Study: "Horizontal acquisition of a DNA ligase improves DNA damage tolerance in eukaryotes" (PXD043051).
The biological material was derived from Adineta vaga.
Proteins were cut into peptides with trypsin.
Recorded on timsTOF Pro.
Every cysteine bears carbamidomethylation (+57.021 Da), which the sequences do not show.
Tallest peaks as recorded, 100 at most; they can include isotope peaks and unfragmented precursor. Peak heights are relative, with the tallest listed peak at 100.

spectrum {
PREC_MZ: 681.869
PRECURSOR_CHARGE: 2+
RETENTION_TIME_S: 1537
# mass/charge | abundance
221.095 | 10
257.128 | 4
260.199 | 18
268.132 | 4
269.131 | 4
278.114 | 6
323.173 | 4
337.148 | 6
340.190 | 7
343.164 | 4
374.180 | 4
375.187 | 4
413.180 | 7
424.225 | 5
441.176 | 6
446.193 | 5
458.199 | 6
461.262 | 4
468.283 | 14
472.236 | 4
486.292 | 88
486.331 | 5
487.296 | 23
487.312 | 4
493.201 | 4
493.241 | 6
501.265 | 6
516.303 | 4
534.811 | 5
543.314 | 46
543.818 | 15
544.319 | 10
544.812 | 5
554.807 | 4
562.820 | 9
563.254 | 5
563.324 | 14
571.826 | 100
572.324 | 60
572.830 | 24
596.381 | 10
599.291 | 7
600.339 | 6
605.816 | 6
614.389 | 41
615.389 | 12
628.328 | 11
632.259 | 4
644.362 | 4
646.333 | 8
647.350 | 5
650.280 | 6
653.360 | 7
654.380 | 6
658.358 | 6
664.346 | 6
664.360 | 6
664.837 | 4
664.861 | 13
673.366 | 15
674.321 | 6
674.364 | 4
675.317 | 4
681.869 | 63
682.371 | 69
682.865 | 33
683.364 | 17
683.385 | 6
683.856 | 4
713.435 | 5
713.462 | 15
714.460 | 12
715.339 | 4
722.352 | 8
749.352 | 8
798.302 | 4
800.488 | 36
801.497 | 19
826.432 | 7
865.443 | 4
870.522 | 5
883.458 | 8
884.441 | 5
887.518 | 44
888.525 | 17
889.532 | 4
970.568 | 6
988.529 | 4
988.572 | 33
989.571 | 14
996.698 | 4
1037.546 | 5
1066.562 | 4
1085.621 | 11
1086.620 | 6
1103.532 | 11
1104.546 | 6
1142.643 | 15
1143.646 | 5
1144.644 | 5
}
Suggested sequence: GYGPTSSVKPELK
Confidence: 99%
Alternatives: nothing close
PTMs: none; Elemental formula: C61H99N15O20; Bond coverage: 10 of 12; Protein match: Tryptophan 2,3-dioxygenase (XAT740_LOCUS62160, A0A816HDL7); Termini: one end was not made by the enzyme; Residues whose order the peaks leave open: P10-E11, L12-K13
Ion assignments: y2 = 260.199, y4 = 486.292, y5 = 614.389, y6 = 713.462, y7 = 800.488, y8 = 887.518, y9 = 988.572, y10 = 1085.621, y10(2+) = 543.314, y11 = 1142.643, y11(2+) = 571.826, y12(2+) = 653.360, b2 = 221.095, b3 = 278.114, b6 = 563.254, b7 = 650.280, b8 = 749.352, b11 = 1103.532, y4-H2O = 468.283, y5-H2O = 596.381, y9-H2O = 970.568, y11-H2O(2+) = 562.820, y12-H2O(2+) = 644.362, b5-H2O = 458.199, b7-H2O = 632.259, parent-NH3(2+) = 673.366, parent(2+) = 681.869, PEL internal = 340.190, GPTS internal = 343.164, TSSV internal = 375.187, PTSSVK internal = 600.339, y4+i = 487.296, y10(2+)+i = 543.818, y10(2+)+2i = 544.319, y11(2+)+i = 572.324, y11(2+)+2i = 572.830, y5+i = 615.389, parent(2+)+i = 682.371, y6+i = 714.460, y7+i = 801.497, y8+i = 888.525, y8+2i = 889.532, y9+i = 989.571, y10+i = 1086.620, y11+i = 1143.646, y11+2i = 1144.644